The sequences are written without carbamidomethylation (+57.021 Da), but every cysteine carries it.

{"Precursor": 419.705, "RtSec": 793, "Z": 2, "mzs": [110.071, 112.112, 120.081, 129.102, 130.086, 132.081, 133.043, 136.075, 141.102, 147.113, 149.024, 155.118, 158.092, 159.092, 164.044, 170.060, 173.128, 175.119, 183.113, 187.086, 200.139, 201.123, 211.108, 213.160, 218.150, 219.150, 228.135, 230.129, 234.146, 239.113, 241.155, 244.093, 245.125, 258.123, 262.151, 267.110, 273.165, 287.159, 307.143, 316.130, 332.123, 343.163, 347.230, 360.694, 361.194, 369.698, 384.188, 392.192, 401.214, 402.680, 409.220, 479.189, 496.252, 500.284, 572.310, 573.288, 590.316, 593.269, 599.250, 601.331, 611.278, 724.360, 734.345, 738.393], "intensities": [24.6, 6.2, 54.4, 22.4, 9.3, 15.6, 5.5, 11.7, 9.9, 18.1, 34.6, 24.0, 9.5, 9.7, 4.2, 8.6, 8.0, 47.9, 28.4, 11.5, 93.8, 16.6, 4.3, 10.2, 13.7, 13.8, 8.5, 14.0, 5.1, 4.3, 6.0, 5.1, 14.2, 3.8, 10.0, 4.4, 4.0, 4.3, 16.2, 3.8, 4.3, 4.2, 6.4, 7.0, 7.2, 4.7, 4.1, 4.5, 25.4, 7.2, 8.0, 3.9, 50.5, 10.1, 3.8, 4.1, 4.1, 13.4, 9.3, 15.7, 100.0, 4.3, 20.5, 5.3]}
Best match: NIN(deam)SFSR
Confidence in the match: 99%
Elemental formula: C35H55N11O13 | Cleavages seen: 6 of 6 | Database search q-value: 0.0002
Explained peaks: y5 at 611.278; a2 at 200.139; F immonium at 120.081; y4 at 496.252; y1 at 175.119; y2-NH3 at 245.125; y5-H2O at 593.269; y2 at 262.151; y1-NH3 at 158.092; b2 at 228.135; y3 at 409.220; y3-NH3 at 392.192; y6 at 724.360; b2-NH3 at 211.108; b3 at 343.163

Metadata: Proteins were cut into peptides with trypsin. Instrument | Q Exactive.